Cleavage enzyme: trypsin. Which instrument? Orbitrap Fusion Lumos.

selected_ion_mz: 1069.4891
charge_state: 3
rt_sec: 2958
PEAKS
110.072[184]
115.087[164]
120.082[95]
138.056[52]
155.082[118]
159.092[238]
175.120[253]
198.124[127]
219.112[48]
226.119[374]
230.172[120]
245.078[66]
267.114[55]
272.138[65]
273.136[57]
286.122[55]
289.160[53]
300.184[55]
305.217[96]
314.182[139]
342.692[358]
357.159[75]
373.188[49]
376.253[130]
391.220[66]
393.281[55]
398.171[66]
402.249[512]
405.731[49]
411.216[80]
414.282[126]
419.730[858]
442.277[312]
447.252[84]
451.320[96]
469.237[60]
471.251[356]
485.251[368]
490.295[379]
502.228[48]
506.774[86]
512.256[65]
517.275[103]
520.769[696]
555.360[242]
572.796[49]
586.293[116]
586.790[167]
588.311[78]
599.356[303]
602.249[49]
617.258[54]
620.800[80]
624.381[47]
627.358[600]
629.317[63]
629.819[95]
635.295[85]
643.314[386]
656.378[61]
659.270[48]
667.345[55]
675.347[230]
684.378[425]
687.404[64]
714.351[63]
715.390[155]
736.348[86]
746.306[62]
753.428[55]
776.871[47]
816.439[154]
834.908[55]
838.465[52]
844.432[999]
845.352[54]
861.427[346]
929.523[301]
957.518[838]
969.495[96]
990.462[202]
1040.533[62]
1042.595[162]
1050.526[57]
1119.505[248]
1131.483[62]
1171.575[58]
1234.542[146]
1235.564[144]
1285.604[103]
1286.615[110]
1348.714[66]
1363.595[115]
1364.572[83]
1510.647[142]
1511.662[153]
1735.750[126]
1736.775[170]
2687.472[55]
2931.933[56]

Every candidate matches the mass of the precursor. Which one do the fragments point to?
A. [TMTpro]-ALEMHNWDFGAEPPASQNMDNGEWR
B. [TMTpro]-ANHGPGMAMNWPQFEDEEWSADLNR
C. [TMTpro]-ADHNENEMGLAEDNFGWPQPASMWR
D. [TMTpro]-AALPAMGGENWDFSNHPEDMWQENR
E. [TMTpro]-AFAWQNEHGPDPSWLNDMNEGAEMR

Best fit: B
Matched b and y ions: 2 for A, 30 for B, 2 for C, 4 for D and 2 for E.

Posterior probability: 99%
Annotated peaks:
110.072 → imm(H)
120.082 → imm(F)
155.082 → internal GP
159.092 → imm(W)
175.120 → y1
198.124 → internal PQ-CO
226.119 → internal PQ
245.078 → internal ED
272.138 → y2-NH3
286.122 → internal PGM
289.160 → y2
305.217 → intact tag
314.182 → b3²⁺
342.692 → b4²⁺
357.159 → internal PGMA
373.188 → internal PQF
376.253 → b1
391.220 → b5²⁺
402.249 → y3
411.216 → b6-NH3²⁺
419.730 → b6²⁺
485.251 → b7²⁺
490.295 → b2
502.228 → internal PQFE
512.256 → b8-NH3²⁺
517.275 → y4
520.769 → b8²⁺
586.293 → b9²⁺
586.790 → b9²⁺ isotope
588.311 → y5
599.356 → a3
602.249 → internal PGMAMN
617.258 → internal PQFED
627.358 → b3
643.314 → b10²⁺
667.345 → b4-NH3
675.347 → y6
684.378 → b4
736.348 → b11²⁺
746.306 → internal PQFEDE
861.427 → y7
969.495 → b7
990.462 → y8
1040.533 → b8
1119.505 → y9
1171.575 → b9
1234.542 → y10
1285.604 → b10
1286.615 → b10 isotope
1363.595 → y11
1510.647 → y12
1511.662 → y12 isotope
1735.750 → y14